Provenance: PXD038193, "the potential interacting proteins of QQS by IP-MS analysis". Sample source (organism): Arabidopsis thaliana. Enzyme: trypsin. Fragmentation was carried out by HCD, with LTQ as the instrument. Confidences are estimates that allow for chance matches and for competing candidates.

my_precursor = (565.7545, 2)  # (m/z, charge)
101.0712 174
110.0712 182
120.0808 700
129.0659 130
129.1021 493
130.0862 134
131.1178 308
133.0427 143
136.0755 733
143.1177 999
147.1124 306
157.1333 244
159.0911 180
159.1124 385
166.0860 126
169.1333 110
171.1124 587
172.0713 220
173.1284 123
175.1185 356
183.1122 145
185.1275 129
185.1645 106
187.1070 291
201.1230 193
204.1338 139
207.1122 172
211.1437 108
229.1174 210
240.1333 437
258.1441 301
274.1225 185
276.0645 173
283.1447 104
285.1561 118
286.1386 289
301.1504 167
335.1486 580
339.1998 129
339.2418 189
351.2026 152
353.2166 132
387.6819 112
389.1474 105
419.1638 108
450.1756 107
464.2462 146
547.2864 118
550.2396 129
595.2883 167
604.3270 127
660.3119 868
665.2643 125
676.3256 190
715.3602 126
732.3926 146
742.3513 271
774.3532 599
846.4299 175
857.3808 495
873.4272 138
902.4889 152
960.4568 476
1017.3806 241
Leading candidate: IC[+57.0215]DFMTTSR, 80%
Measured neutral mass: 1129.494 Da
Fragment assignments: 120.0808 [imm(F)]; 857.3808 [y7]; 175.1185 [y1]; 742.3513 [y6]; 274.1225 [b2]; 595.2883 [y5]; 464.2462 [y4]; 133.0427 [imm(C(cam))]; 389.1474 [b3]